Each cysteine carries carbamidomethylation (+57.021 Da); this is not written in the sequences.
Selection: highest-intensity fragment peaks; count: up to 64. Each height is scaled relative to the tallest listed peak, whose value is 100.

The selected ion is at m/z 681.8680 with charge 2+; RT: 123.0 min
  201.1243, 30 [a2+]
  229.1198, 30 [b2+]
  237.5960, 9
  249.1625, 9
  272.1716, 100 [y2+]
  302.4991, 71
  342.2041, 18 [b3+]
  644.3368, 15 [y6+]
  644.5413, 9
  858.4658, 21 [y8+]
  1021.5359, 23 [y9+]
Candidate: DLLYTLSGLDPR
P(correct): 0.90
Other contenders: none found
Modifications: none
Chemical formula: C61H99N15O20
Calculated monoisotopic mass: 1361.7191 Da
Backbone bonds with an ion: 5 of 11
Source protein: Protogenin (PRTG, Q2VWP7)
Precursor neutral mass: 1361.721 Da
Residues the ladder does not order: D1-L2, T5-L6, S7-D10, P11-R12

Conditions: The sample was taken from Homo sapiens. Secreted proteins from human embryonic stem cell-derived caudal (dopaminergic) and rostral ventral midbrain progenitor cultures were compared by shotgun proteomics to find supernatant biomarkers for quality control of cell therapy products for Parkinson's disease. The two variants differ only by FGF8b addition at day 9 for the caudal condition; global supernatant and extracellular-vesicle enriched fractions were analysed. The sample: method: label-free LC-MS/MS, Q Exactive HF-X. Digestion of the proteins employed trypsin. Precursor fragmentation: HCD.